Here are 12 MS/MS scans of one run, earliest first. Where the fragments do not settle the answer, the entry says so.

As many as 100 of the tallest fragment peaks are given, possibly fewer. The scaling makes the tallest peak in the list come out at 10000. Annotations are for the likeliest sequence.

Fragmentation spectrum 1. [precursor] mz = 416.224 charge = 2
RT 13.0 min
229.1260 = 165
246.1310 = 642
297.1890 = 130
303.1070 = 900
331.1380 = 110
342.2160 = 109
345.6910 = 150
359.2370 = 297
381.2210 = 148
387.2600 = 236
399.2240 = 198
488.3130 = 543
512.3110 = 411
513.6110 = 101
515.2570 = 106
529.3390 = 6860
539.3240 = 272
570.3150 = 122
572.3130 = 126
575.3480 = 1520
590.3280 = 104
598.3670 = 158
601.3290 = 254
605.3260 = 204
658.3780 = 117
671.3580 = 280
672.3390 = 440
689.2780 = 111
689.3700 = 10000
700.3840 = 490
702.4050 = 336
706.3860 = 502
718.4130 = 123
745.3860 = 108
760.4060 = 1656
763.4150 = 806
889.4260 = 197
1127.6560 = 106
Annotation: 229.1260 (y2-NH3+) | 303.1070 (b3+) | 331.1380 (int C[+57.0215]LG) | 359.2370 (y3+) | 512.3110 (y5-NH3+) | 529.3390 (y5+) | 672.3390 (y6-NH3+) | 689.3700 (y6+) | 760.4060 (y7+)
Peptide call: AAC[+57.0215]LGIAR - near certain

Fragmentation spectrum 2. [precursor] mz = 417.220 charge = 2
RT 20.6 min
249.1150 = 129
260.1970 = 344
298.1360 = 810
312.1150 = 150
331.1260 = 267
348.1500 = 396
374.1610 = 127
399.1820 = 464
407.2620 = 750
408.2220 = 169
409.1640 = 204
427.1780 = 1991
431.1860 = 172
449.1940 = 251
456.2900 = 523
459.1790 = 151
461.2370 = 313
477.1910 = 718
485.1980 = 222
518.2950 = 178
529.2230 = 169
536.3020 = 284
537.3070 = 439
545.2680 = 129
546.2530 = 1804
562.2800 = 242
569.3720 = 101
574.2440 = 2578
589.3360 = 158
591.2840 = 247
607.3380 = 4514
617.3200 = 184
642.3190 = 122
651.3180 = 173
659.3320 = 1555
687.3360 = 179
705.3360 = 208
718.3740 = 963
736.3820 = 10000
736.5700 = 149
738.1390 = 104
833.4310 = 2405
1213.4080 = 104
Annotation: 260.1970 (y2+) | 298.1360 (b3+) | 348.1500 (int AEF) | 399.1820 (a4+) | 407.2620 (y3+) | 409.1640 (b4-H2O+) | 427.1780 (b4+) | 461.2370 (int AEFL) | 477.1910 (int EAEF) | 518.2950 (y4-H2O+) | 536.3020 (y4+) | 546.2530 (a5+) | 574.2440 (b5+) | 589.3360 (y5-H2O+) | 607.3380 (y5+) | 659.3320 (a6+) | 687.3360 (b6+) | 718.3740 (y6-H2O+) | 736.3820 (y6+) | 833.4310 (parent+)
Peptide call: PEAEFLK - near certain

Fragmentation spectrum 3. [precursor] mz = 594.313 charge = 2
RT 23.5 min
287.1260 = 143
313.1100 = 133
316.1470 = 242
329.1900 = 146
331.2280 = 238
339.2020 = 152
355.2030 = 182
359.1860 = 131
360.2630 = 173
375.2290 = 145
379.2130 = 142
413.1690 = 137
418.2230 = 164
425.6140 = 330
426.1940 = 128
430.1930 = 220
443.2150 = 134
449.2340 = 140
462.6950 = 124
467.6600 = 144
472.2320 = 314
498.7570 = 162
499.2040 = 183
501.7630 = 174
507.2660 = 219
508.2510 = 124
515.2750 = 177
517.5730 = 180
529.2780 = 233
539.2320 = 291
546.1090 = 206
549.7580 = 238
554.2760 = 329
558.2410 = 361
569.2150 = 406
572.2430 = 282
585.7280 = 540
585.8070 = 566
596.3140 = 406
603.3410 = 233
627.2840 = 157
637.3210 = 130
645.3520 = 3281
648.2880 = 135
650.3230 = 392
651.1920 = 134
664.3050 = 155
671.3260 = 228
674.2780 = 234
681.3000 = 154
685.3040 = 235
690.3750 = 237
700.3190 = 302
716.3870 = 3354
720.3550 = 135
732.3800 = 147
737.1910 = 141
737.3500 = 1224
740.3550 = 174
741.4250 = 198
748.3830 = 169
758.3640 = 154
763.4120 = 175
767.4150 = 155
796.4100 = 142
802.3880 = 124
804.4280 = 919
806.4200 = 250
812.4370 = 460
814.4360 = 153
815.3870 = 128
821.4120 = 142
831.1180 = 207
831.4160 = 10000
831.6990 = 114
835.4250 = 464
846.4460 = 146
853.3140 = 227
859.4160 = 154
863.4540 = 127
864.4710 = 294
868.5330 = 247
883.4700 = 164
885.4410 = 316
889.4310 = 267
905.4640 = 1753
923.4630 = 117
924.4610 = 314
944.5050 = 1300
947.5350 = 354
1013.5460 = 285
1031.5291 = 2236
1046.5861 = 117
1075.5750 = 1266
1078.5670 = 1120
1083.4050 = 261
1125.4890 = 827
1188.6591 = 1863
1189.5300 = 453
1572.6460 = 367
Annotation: 316.1470 (int SID) | 339.2020 (b4-H2O+) | 472.2320 (b5+) | 507.2660 (y10-H2O++) | 585.8070 (parent-NH3++) | 645.3520 (y6+) | 716.3870 (y7+) | 831.4160 (y8+) | 944.5050 (y9+) | 1031.5291 (y10+)
Peptide call: GVSIDAGNDLVK - very likely

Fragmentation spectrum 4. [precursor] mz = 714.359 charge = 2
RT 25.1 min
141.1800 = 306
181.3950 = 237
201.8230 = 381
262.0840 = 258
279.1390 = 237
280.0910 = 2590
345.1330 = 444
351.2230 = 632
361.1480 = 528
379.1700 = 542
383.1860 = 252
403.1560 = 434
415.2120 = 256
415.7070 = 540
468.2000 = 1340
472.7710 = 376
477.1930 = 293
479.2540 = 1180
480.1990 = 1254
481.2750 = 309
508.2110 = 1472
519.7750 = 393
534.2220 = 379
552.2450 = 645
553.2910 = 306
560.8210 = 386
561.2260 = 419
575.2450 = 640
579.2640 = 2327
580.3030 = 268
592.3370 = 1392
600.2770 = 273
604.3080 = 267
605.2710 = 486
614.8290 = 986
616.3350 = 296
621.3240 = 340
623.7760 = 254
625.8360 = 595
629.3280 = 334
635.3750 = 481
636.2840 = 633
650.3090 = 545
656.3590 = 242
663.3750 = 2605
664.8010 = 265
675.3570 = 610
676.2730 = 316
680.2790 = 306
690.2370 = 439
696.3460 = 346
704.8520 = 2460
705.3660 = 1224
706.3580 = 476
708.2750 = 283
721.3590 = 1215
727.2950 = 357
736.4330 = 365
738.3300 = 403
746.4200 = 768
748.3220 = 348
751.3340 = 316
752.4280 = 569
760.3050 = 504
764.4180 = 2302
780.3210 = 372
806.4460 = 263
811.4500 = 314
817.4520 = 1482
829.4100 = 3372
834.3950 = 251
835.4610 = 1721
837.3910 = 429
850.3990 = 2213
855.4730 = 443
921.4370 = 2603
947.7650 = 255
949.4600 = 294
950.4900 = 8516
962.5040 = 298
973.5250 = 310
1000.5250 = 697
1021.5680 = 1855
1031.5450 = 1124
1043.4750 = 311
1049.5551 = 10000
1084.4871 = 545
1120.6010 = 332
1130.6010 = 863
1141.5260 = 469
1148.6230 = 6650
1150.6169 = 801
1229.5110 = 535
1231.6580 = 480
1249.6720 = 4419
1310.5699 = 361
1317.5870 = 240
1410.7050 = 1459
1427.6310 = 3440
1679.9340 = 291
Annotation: 262.0840 (y2-H2O+) | 280.0910 (y2+) | 361.1480 (y3-H2O+) | 379.1700 (y3+) | 479.2540 (b4+) | 575.2450 (y5-H2O+) | 592.3370 (b5+) | 616.3350 (b12-H2O++) | 663.3750 (b6+) | 705.3660 (parent-H2O++) | 736.4330 (a7+) | 746.4200 (b7-H2O+) | 764.4180 (b7+) | 817.4520 (b8-H2O+) | 835.4610 (b8+) | 949.4600 (y9+) | 950.4900 (b9+) | 1031.5450 (b10-H2O+) | 1049.5551 (b10+) | 1130.6010 (b11-H2O+) | 1148.6230 (b11+) | 1231.6580 (b12-H2O+) | 1249.6720 (b12+)
Peptide call: VIHEIATADVVTC[+57.0215] - near certain

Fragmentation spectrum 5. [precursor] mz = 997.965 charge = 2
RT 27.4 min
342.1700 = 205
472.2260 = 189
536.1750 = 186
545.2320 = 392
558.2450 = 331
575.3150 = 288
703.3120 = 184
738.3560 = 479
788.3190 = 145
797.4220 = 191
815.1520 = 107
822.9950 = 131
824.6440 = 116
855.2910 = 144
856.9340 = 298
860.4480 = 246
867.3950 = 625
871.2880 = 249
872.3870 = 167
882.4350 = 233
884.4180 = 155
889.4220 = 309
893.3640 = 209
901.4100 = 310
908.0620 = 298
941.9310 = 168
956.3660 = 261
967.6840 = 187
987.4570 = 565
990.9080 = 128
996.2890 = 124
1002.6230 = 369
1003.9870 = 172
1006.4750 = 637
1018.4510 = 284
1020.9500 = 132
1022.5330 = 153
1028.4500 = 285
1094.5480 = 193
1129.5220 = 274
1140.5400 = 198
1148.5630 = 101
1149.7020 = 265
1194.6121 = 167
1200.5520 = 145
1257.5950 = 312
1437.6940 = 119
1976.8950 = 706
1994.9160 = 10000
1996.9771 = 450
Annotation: 558.2450 (b6+) | 575.3150 (y5+) | 738.3560 (y6+) | 867.3950 (y7+) | 901.4100 (b9+) | 1094.5480 (y9+) | 1257.5950 (b12+) | 1437.6940 (y12+)
Peptide call: IDQGGSPM[+15.9949]VQVEYLGEEK - likely

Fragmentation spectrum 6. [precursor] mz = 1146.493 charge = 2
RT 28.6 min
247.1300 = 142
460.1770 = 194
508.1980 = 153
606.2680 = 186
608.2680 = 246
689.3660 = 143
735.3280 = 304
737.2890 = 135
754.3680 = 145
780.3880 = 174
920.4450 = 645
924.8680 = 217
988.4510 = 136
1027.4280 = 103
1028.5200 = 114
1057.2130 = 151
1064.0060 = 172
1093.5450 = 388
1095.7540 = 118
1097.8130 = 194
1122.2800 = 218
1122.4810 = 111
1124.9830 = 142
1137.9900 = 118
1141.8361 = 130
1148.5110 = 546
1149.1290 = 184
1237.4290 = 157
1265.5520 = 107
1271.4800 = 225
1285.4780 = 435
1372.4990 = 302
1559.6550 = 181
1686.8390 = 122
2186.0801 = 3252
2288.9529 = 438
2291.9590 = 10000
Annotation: 606.2680 (b5+) | 735.3280 (b6+) | 920.4450 (y9+) | 1027.4280 (b8+) | 1137.9900 (parent-NH3++) | 1265.5520 (y12+) | 1271.4800 (b10+) | 2291.9590 (parent+)
Peptide call: YDDLVEYEDETPASTSQMAK - likely

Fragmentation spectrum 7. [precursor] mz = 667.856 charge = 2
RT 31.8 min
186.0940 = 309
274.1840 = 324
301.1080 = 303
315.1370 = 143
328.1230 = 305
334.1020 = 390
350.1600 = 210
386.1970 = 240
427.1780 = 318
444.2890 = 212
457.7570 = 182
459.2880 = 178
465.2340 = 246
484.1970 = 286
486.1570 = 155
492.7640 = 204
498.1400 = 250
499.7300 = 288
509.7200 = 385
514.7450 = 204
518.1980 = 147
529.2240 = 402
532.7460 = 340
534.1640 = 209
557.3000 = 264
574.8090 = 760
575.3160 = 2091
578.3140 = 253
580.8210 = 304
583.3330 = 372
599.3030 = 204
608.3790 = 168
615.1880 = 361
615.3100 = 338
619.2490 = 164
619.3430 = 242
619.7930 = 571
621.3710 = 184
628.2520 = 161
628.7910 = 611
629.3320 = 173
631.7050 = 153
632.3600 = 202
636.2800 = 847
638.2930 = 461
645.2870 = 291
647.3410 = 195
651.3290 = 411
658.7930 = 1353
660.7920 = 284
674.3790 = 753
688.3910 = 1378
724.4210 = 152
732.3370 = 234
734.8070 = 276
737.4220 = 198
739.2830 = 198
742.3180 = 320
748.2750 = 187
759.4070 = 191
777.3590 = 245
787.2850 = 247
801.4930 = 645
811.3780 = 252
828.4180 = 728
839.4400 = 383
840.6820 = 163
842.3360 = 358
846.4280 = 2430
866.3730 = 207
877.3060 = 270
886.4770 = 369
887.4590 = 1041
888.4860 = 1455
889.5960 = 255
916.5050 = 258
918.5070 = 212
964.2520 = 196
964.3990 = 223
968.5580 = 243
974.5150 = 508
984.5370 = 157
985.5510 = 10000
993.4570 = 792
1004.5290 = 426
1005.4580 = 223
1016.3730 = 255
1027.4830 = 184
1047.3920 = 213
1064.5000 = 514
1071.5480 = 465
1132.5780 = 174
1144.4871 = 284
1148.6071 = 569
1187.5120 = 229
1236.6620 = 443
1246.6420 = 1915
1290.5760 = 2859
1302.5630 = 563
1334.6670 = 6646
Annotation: 574.8090 (y10++) | 619.3430 (a6+) | 629.3320 (b6-H2O+) | 647.3410 (b6+) | 688.3910 (y6+) | 888.4860 (y8+) | 974.5150 (b9+) | 985.5510 (y9+) | 1148.6071 (y10+)
Peptide call: VSYPSLVEVVDK - toss-up

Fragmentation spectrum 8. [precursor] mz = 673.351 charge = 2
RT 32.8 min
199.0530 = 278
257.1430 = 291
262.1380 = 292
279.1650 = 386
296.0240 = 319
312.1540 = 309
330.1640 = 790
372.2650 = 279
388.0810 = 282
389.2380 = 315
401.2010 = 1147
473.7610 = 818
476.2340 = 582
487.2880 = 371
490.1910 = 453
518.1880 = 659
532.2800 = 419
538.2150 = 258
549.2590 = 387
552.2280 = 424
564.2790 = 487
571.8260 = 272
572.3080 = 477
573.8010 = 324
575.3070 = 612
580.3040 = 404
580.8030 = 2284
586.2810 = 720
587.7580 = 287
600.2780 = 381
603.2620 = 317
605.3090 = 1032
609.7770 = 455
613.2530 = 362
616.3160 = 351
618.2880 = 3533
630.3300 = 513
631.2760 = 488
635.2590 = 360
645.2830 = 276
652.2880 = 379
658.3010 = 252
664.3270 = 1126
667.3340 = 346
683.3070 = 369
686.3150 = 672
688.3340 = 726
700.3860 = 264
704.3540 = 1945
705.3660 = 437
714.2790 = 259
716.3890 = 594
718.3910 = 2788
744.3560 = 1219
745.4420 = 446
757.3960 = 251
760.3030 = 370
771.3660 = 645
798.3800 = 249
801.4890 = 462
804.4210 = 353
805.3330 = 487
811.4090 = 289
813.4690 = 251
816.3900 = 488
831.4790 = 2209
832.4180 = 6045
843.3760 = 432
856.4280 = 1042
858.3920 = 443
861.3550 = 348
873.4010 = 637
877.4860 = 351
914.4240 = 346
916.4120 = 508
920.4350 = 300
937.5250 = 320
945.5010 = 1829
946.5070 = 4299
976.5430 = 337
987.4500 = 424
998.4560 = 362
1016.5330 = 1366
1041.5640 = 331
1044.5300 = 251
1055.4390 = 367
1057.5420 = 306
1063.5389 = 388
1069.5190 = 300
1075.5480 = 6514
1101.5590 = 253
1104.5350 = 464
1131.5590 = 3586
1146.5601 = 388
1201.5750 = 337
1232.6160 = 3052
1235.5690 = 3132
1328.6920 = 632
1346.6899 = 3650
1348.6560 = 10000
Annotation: 312.1540 (b3-H2O+) | 330.1640 (b3+) | 389.2380 (y3+) | 401.2010 (b4+) | 575.3070 (y4+) | 704.3540 (y5+) | 832.4180 (y6+) | 945.5010 (y7+) | 1016.5330 (y8+) | 1131.5590 (y9+) | 1232.6160 (y10+)
Peptide call: ITDAIQEWIEK - near certain

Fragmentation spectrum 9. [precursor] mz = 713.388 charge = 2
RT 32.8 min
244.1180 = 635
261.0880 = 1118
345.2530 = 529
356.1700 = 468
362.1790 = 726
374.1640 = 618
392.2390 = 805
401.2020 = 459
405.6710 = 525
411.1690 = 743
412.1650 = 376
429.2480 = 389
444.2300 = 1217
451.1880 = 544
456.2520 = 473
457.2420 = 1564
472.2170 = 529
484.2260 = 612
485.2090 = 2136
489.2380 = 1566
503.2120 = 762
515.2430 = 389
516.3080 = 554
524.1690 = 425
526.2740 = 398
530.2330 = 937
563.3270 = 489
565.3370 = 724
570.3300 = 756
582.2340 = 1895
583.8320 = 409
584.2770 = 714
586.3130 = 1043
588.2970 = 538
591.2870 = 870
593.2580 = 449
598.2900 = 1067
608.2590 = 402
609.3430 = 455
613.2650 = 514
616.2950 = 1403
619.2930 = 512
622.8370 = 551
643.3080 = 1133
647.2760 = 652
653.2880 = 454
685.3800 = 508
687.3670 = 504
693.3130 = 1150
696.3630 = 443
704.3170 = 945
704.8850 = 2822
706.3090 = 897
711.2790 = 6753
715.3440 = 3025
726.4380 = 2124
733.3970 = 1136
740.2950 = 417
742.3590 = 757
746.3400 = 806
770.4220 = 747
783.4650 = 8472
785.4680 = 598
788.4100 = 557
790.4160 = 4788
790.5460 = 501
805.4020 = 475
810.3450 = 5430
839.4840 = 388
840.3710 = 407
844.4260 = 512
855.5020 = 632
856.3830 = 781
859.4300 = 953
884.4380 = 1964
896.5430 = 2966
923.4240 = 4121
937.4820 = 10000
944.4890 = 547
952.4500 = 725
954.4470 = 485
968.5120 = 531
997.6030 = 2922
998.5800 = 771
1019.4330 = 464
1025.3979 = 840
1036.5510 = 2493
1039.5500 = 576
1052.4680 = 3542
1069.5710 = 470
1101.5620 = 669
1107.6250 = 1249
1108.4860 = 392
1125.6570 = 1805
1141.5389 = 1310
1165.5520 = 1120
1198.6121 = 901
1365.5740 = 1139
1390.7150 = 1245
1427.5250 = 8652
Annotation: 392.2390 (y7++) | 411.1690 (b3-H2O+) | 412.1650 (b3-NH3+) | 516.3080 (y4+) | 530.2330 (b4+) | 563.3270 (y10++) | 643.3080 (b5+) | 704.8850 (parent-NH3++) | 726.4380 (y6+) | 783.4650 (y7+) | 896.5430 (y8+) | 997.6030 (y9+) | 1107.6250 (y10-H2O+) | 1125.6570 (y10+)
Peptide call: WNQTLGPIVLER - near certain

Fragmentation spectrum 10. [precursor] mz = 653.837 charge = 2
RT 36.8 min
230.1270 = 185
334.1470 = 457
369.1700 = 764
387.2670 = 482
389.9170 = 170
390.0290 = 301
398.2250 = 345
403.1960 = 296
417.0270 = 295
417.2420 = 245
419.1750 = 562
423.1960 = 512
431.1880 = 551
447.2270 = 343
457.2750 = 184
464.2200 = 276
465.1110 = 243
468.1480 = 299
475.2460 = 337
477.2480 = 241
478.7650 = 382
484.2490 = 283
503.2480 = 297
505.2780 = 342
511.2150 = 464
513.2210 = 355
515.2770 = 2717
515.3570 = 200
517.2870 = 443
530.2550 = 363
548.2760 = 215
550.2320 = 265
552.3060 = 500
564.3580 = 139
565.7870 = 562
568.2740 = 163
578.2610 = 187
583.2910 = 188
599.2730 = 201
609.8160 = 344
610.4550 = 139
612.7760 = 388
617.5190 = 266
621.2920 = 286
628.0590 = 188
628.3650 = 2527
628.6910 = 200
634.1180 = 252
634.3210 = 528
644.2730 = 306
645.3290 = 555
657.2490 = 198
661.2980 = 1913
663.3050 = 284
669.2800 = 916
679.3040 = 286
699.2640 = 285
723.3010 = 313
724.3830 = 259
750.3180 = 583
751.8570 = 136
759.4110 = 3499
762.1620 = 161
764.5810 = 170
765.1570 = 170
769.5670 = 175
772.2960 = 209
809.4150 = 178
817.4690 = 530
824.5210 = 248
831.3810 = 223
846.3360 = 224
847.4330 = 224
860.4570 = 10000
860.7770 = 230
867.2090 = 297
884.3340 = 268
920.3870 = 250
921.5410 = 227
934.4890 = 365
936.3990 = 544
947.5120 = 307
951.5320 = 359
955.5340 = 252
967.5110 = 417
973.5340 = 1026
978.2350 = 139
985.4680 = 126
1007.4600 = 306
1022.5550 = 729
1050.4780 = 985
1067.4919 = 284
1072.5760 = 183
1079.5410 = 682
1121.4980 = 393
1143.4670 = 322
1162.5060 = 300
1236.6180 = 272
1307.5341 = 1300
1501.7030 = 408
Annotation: 447.2270 (b4+) | 478.7650 (y9-NH3++) | 515.2770 (y5+) | 530.2550 (b5-H2O+) | 548.2760 (b5+) | 609.8160 (y11-NH3++) | 628.3650 (y6+) | 645.3290 (parent-NH3++) | 661.2980 (b6-H2O+) | 679.3040 (b6+) | 759.4110 (y7+) | 860.4570 (y8+) | 955.5340 (y9-H2O+) | 973.5340 (y9+)
Peptide call: ADFLTMIPDGVK - very likely

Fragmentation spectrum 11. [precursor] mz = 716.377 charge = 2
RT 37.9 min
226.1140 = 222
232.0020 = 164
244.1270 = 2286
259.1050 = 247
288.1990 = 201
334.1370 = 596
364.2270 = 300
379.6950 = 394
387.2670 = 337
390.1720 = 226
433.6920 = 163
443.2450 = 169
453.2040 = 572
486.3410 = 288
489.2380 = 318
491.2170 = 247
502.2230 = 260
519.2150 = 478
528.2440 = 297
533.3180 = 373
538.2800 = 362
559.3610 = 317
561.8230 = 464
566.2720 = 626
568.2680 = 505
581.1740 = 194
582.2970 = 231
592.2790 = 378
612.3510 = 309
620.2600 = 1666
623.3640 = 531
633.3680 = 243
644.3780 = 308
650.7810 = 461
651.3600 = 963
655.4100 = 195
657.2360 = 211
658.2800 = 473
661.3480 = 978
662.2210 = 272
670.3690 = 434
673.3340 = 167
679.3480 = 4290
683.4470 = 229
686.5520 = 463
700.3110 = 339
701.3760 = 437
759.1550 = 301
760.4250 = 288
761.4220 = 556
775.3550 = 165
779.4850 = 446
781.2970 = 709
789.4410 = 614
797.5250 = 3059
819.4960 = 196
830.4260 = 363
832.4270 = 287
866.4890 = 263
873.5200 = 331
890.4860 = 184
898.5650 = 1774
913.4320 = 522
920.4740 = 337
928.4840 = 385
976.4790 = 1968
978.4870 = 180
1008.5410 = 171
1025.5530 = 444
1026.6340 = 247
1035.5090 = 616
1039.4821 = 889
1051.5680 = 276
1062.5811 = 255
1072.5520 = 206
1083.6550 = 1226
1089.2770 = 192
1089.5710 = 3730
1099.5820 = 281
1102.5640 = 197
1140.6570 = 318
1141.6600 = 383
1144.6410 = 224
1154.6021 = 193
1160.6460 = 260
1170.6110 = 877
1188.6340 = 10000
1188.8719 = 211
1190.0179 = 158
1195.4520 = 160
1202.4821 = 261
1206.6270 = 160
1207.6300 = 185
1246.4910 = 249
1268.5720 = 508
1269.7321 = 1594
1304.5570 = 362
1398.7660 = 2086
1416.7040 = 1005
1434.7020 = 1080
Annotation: 244.1270 (y2+) | 379.6950 (b6-H2O++) | 566.2720 (b4+) | 651.3600 (a5+) | 661.3480 (b5-H2O+) | 679.3480 (b5+) | 866.4890 (y8+) | 976.4790 (b8+) | 1089.5710 (b9+) | 1170.6110 (b10-H2O+) | 1188.6340 (b10+)
Peptide call: EWLHLPAEIVPQ - toss-up

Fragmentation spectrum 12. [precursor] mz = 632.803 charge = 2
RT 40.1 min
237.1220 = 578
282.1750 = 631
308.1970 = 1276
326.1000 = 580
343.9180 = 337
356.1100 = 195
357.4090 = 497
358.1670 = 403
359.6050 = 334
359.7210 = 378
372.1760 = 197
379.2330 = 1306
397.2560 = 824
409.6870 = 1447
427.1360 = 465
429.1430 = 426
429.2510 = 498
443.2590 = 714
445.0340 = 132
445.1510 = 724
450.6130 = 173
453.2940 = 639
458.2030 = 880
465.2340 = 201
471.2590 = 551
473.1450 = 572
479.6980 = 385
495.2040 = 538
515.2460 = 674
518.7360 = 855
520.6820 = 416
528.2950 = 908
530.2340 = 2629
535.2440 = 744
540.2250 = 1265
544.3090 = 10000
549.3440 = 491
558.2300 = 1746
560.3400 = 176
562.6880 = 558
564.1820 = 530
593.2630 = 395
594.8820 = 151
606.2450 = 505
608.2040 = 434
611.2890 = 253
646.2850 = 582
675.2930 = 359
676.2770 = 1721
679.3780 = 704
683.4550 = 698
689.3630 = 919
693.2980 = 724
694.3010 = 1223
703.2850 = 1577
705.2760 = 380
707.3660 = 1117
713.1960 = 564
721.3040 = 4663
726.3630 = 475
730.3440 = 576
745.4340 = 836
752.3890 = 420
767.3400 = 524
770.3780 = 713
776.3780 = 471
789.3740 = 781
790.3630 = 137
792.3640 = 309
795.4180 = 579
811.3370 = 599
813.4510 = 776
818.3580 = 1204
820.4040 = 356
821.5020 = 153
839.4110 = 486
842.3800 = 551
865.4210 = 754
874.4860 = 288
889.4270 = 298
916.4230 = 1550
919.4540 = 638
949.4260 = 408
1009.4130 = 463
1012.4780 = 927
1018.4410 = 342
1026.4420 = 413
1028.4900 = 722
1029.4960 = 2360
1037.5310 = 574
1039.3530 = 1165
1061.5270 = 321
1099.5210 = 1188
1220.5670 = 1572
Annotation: 237.1220 (y2+) | 308.1970 (int PPI) | 356.1100 (b3-H2O+) | 379.2330 (int PPIA) | 427.1360 (b4-H2O+) | 445.1510 (b4+) | 471.2590 (int LYPP) | 540.2250 (b5-H2O+) | 544.3090 (y5+) | 558.2300 (b5+) | 703.2850 (b6-H2O+) | 707.3660 (y6+) | 721.3040 (b6+) | 818.3580 (b7+) | 1028.4900 (b9+) | 1099.5210 (b10+)
Peptide call: EEDALYPPIAF - near certain

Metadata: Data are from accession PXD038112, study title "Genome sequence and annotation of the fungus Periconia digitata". The origin of the sample is Periconia digitata. The proteins underwent trypsin digestion. Measurements were performed with timsTOF Pro as the instrument.